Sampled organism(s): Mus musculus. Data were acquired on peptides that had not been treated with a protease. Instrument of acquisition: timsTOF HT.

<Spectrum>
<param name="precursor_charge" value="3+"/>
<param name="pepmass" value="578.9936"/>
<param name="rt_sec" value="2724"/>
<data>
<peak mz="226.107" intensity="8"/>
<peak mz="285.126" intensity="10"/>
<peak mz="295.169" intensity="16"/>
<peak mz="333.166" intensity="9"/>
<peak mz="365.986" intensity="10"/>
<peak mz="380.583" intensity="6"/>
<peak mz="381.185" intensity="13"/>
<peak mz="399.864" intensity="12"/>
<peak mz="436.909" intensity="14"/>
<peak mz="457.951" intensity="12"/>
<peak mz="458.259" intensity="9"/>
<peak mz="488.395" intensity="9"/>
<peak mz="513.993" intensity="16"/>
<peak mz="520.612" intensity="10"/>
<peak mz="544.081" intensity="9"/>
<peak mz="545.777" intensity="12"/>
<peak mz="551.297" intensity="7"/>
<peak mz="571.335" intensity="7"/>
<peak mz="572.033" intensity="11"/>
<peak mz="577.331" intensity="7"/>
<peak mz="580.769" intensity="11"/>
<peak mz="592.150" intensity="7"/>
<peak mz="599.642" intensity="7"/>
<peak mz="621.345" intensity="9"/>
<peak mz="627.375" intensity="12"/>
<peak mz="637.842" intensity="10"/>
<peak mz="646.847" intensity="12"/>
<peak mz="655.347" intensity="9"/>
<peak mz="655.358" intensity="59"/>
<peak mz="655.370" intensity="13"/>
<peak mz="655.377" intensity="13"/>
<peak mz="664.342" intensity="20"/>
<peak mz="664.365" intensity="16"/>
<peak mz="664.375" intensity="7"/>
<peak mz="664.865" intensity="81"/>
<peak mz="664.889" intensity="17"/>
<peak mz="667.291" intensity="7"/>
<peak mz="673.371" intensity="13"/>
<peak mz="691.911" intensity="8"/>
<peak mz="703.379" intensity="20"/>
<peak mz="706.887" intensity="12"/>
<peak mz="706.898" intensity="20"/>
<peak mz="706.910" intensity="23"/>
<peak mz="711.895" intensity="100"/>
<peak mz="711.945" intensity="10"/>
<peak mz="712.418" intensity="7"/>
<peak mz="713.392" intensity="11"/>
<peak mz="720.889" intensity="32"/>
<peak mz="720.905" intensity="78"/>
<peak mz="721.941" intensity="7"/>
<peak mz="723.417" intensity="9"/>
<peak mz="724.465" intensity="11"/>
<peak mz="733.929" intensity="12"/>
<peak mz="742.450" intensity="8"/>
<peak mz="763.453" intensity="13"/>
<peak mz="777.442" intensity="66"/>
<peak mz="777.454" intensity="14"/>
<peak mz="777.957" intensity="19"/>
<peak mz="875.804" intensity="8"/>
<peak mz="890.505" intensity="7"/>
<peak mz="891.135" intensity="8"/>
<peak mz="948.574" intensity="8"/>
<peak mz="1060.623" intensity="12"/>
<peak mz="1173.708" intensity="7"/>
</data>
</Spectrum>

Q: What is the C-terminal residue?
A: Tyrosine, Y.

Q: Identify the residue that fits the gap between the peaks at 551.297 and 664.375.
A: A gap of 113.078 fits leucine or isoleucine (L/I), residue mass 113.084.

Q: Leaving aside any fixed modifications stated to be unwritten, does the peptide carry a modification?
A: No modification to report.

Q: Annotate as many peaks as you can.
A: 295.17 [y2 +LY], 621.35 [y11^2], 381.19 [b4], 551.30 [b6 +LG], 664.38 [b7 +L], 577.33 [b11^2], 664.37 [b13^2 +SS], 720.91 [b14^2 +L], 777.44 [b15^2 +L], 890.51 [y8-H2O], 655.36 [b13-H2O^2], 711.90 [b14-H2O^2]

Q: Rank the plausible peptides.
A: SHGVLGLYRGLSSLLY, very high, 99%

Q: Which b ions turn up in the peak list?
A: b4, b6, b7, b11, b13, b14 and b15.

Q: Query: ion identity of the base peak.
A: m/z 711.895: b14-H2O^2, the first 14 residues (SHGVLGLYRGLSSL), charge 2+ after loss of water.

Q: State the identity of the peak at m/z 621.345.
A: mz=621.345; ion=y11^2; description=the last 11 residues (GLYRGLSSLLY), charge 2+

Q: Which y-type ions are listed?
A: y2 and y11.